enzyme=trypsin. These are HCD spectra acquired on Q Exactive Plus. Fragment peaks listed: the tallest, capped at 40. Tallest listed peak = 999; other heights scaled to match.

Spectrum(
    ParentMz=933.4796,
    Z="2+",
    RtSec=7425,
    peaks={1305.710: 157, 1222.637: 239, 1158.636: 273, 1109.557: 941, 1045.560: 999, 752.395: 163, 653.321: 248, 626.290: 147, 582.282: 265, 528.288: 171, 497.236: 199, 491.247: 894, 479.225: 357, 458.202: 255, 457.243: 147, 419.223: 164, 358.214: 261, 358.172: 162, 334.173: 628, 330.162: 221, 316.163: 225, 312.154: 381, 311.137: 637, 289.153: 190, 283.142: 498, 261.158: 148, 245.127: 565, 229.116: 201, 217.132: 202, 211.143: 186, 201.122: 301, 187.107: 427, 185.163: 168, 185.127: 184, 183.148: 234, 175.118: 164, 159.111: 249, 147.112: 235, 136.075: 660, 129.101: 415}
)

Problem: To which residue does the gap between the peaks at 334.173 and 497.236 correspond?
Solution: The match is tyrosine (Y): gap 163.063, residue mass 163.063.

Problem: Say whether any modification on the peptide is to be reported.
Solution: Yes. Mods: oxidation on M9.

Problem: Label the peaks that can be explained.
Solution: 147.112 = y1 | 419.223 = y4 | 582.282 = y5 | 653.321 = y6 | 752.395 = y7 | 1109.557 = y10 | 1222.637 = y11 | 187.107 = b2 | 334.173 = b3 | 497.236 = b4 | 129.101 = y1-H2O | 1045.560 = y10-CH4SO | 1158.636 = y11-CH4SO | 1305.710 = y12-CH4SO | 316.163 = b3-H2O | 479.225 = b4-H2O | 626.290 = b5-H2O | 159.111 = a2 | 457.243 = int(PIM(+15.99)V) | 458.202 = int(FYF) | 136.075 = immonium Y

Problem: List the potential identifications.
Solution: SVFYFLPIM(+15.99)VAYNASK
ID confidence: firm

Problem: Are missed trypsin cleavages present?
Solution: It has none.

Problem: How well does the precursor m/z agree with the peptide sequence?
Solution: The computed m/z is 933.4789; the error is therefore +0.7 ppm.

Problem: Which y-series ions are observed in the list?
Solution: y1, y4, y5, y6, y7, y10 and y11.